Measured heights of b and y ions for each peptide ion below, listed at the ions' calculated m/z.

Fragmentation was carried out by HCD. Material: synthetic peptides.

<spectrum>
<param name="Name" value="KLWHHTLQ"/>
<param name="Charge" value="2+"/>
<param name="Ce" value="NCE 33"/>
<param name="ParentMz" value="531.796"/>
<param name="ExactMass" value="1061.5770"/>
<peak_mz>147.076 498.267 821.405 402.219 260.160 916.515 565.325 934.489 635.326 458.761 702.383</peak_mz>
<i>999 761 602 492 460 412 365 349 317 254 254</i>
<ann>"y1" "y4" "y6" "b6^2" "y2" "b7" "b4" "y7" "y5" "b7^2" "b5"</ann>
</spectrum>

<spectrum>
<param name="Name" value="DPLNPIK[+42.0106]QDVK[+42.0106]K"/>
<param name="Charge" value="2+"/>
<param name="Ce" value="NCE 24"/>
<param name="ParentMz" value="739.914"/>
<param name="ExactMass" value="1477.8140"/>
<peak_mz>1039.615 440.214 1153.658 520.311 326.171 577.332 829.478 682.401 659.372 213.087 317.218 531.314 147.113 633.874 650.351 820.456 416.287 942.562 1266.742 1162.610 1332.716 537.267 948.515 1063.542</peak_mz>
<i>999 470 280 220 210 170 130 110 100 70 70 60 50 50 50 50 40 40 40 30 30 20 20 20</i>
<ann>"y8" "b4" "y9" "y8^2" "b3" "y9^2" "y6" "y11^2" "y5" "b2" "y2" "y4" "y1" "y10^2" "b6" "b7" "y3" "y7" "y10" "b10" "b11" "b5" "b8" "b9"</ann>
</spectrum>

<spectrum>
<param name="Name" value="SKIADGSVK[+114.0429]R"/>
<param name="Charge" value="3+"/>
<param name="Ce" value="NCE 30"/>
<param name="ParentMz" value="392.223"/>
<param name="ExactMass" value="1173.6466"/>
<peak_mz>417.257 216.134 175.119 516.325 775.406 603.357 660.379 846.443 329.218 302.182 659.336 515.282 258.145 258.666 330.693 388.206 480.267 758.404</peak_mz>
<i>999 589 460 460 390 330 320 270 230 190 150 120 60 50 40 40 40 30</i>
<ann>"y2" "b2" "y1" "y3" "y6" "y4" "y5" "y7" "b3" "y4^2" "b7" "b5" "b5^2" "y3^2" "y5^2" "y6^2" "y8^2" "b8"</ann>
</spectrum>

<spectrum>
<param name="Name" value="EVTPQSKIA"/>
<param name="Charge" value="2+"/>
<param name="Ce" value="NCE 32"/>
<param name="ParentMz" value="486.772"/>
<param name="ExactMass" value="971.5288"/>
<peak_mz>322.192 643.377 229.118 744.425 418.266 372.716 546.325 442.248 203.139 331.234 330.166 770.404 642.309</peak_mz>
<i>999 899 420 310 250 200 130 100 90 90 80 40 20</i>
<ann>"y6^2" "y6" "b2" "y7" "y4" "y7^2" "y5" "b8^2" "y2" "y3" "b3" "b7" "b6"</ann>
</spectrum>